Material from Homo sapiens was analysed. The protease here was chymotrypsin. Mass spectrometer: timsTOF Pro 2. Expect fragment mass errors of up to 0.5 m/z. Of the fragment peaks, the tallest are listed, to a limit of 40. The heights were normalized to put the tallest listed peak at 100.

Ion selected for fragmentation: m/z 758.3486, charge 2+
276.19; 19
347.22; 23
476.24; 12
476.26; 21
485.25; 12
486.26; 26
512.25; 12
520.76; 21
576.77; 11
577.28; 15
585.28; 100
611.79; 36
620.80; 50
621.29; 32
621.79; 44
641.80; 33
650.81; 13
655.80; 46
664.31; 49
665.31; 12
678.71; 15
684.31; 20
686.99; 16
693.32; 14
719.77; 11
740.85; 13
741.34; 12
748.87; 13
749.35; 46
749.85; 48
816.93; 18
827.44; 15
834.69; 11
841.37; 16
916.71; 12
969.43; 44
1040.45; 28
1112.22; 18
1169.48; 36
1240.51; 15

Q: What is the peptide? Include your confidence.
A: EAERPEEQAEASGL (confident)

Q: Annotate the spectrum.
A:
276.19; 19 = y3
347.22; 23 = y4
476.24; 12 = unknown
476.26; 21 = y5
485.25; 12 = b8(2+)
486.26; 26 = b4
512.25; 12 = unknown
520.76; 21 = b9(2+)
576.77; 11 = unknown
577.28; 15 = unknown
585.28; 100 = b10(2+)
611.79; 36 = unknown
620.80; 50 = b11(2+)
621.29; 32 = unknown
621.79; 44 = unknown
641.80; 33 = unknown
650.81; 13 = unknown
655.80; 46 = unknown
664.31; 49 = b12(2+)
665.31; 12 = unknown
678.71; 15 = unknown
684.31; 20 = a6
686.99; 16 = unknown
693.32; 14 = unknown
719.77; 11 = unknown
740.85; 13 = unknown
741.34; 12 = unknown
748.87; 13 = unknown
749.35; 46 = prec-H2O(2+)
749.85; 48 = unknown
816.93; 18 = unknown
827.44; 15 = unknown
834.69; 11 = unknown
841.37; 16 = b7
916.71; 12 = unknown
969.43; 44 = b8
1040.45; 28 = b9
1112.22; 18 = unknown
1169.48; 36 = b10
1240.51; 15 = b11

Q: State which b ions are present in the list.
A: b4, b7, b8, b9, b10, b11 and b12.